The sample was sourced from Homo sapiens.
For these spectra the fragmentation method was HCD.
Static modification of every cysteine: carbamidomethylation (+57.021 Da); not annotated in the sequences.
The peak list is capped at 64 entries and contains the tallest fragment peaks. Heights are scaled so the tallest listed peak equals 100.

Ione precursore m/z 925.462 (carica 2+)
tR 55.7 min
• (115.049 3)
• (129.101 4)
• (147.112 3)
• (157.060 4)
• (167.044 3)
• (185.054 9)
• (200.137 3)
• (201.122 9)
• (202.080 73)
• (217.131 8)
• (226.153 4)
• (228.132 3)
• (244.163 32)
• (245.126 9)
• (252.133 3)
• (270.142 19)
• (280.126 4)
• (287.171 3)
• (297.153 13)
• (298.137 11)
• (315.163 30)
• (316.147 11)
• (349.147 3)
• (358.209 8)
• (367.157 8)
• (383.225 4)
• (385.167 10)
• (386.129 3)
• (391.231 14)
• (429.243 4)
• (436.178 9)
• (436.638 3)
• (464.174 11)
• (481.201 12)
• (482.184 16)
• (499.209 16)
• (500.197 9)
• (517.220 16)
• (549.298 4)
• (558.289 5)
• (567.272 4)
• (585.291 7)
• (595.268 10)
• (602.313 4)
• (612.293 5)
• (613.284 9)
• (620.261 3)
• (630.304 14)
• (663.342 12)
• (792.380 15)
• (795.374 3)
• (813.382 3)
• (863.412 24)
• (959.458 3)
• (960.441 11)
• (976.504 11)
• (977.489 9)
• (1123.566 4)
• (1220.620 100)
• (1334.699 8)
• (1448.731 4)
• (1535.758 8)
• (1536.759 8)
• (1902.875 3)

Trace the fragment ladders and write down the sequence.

Precursor: m/z 925.462; charge: 2+; neutral mass: 1848.909 Da.

Series: y; read from: C-terminus; start: water plus a proton (19.018):
y1 147.112: +128.094 = K
y2 244.163: +97.051 = P
y3 391.231: +147.068 = F
y5 549.298: +158.067 = a gap (could be A + S, or G + T, in either order)
y6 663.342: +114.044 = N
y7 792.380: +129.038 = E
y8 863.412: +71.032 = A
y9 976.504: +113.092 = L/I
y10 1123.566: +147.062 = F
y11 1220.620: +97.054 = P
y13 1448.731: +228.111 = a gap (could be D + L/I, or E + V, or M + P, in either order)
y14 1535.758: +87.027 = S
From the end of the y ladder to the whole peptide (MH+): 314.16 = a gap (could be K + W, in either order)

b series, N-terminal residue first, counted from a proton (1.007):
b2 202.080: +201.073 = a gap (could be N + S, in either order)
b3 315.163: +113.083 = L/I
b5 517.220: +202.057 = a gap (could be D + S, in either order)
b6 630.304: +113.084 = L/I

Across the two ladders, b 517.220 to the complement of y 1448.731: 115.03 = D

That gives <201.073>LSDLPFLAEN<158.067>FPK; these steps do not settle the rest. L is written for L/I.

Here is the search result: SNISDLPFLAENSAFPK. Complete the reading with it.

The gap of 201.073 is SN, calculated 201.075.
The gap of 158.067 is SA, calculated 158.069.
The whole peptide comes to 1848.926 Da, against 1848.909 measured.

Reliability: firm
Peak assignments:
- 129.101: y1-18
- 147.112: y1
- 185.054: b2-17
- 200.137: internal NI-28
- 201.122: internal IS
- 202.080: b2
- 217.131: internal PF-28
- 226.153: y2-18
- 228.132: internal NI
- 244.163: y2
- 245.126: internal PF
- 287.171: a3
- 297.153: b3-18
- 298.137: b3-17
- 315.163: b3
- 316.147: internal ISD
- 358.209: internal LPF
- 385.167: b4-17
- 391.231: y3
- 429.243: internal PFLA
- 499.209: b5-18
- 500.197: b5-17
- 517.220: b5
- 549.298: y5
- 558.289: internal PFLAE
- 602.313: a6
- 612.293: b6-18
- 630.304: b6
- 663.342: y6
- 792.380: y7
- 863.412: y8
- 976.504: y9
- 1123.566: y10
- 1220.620: y11
- 1448.731: y13
- 1535.758: y14
- 1536.759: y14 iso1